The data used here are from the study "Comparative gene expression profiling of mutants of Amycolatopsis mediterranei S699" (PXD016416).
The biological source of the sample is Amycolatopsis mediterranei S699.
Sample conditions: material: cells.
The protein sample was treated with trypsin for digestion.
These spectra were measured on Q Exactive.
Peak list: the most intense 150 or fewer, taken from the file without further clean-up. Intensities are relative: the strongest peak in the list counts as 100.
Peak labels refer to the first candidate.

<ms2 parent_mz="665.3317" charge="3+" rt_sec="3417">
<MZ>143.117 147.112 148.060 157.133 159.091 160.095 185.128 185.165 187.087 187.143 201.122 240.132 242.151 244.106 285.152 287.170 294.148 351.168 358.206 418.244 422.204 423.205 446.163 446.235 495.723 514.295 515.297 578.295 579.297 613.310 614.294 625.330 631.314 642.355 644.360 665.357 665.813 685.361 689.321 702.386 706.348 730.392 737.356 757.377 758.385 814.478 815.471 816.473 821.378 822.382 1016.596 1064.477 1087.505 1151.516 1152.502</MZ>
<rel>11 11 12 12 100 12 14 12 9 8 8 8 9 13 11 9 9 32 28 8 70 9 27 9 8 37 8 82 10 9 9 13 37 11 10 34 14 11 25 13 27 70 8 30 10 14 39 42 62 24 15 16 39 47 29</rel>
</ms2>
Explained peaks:
y1: 147.112
y2: 294.148
y3: 351.168
y4: 422.204
y6: 578.295
y7: 706.348
y8: 821.378
y10: 1064.477
y11: 1151.516
b5: 446.235
b7: 631.314
b8: 730.392
y3-CH4SO: 287.170
y4-CH4SO: 358.206
y6-CH4SO: 514.295
y7-CH4SO: 642.355
y7-NH3: 689.321
y8-CH4SO: 757.377
y9-NH3 2+: 495.723
y11-CH4SO: 1087.505
y14-H2O 2+: 737.356
b2-H2O: 187.087
b7-H2O: 613.310
b7-NH3: 614.294
a5: 418.244
a8: 702.386
IS internal: 201.122
LGA internal: 242.151
GW internal: 244.106
GQV internal: 285.152
SGWD internal: 446.163
imm W: 159.091
imm W M+1: 160.095
y4 M+1: 423.205
y6-CH4SO M+1: 515.297
y6 M+1: 579.297
y8-CH4SO M+1: 758.385
y8 M+1: 822.382
Peptide matches: {"FGLGAGQVISGWDQGVAGM[Oxidation]K": "99%"}
Modified residues: oxidation on M19
Formula: C88H136N24O27S
Monoisotopic mass: 1992.9727 Da
Bonds covered: 12 of 19
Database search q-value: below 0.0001
Source protein: Peptidyl-prolyl cis-trans isomerase (RAM_00300, A0A9R0NQ42)
Residues: 65-84
Residues whose order the peaks leave open: F1-A5, G6-Q7, G11-W12, G15-V16